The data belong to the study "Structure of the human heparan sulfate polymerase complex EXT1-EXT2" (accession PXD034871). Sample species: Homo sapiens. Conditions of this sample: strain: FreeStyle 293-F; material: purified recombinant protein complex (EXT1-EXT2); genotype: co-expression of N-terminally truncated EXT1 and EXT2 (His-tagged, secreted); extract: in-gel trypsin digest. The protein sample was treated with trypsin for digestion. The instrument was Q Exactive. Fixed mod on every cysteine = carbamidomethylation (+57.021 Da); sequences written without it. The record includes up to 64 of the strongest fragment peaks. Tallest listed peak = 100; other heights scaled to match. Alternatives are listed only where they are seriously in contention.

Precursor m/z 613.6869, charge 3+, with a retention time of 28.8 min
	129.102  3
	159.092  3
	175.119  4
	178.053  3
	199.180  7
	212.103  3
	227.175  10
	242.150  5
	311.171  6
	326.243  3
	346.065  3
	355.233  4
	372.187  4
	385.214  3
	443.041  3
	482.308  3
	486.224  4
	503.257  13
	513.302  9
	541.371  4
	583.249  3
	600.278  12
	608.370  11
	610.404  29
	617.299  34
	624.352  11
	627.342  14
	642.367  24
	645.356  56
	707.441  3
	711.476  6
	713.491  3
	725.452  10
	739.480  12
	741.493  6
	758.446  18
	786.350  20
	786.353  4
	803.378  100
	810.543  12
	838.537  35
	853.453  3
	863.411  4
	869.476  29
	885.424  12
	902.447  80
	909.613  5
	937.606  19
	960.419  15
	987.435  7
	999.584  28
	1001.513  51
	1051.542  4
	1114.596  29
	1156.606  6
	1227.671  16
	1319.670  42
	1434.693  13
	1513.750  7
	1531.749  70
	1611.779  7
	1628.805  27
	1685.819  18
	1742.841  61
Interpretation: VPSLSKLLVVWNNQNK
Est. probability: 90%
Elemental formula: C84H139N23O23; Error: -1.4 ppm; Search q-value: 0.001; Protein match: Exostosin-2 (EXT2, Q93063); Measured neutral mass: 1838.039 Da
Assignments:
503.257	y4
617.299	y5
803.378	y6
902.447	y7
1001.513	y8
1114.596	y9
1227.671	y10
725.452	b7
838.537	b8
937.606	b9
129.102	y1-H2O
372.187	y3-NH3
486.224	y4-NH3
600.278	y5-NH3
786.353	y6-NH3
885.424	y7-NH3
707.441	b7-H2O
810.543	a8
909.613	a9
326.243	int. LLV
513.302	int. PSLSK
159.092	Imm-W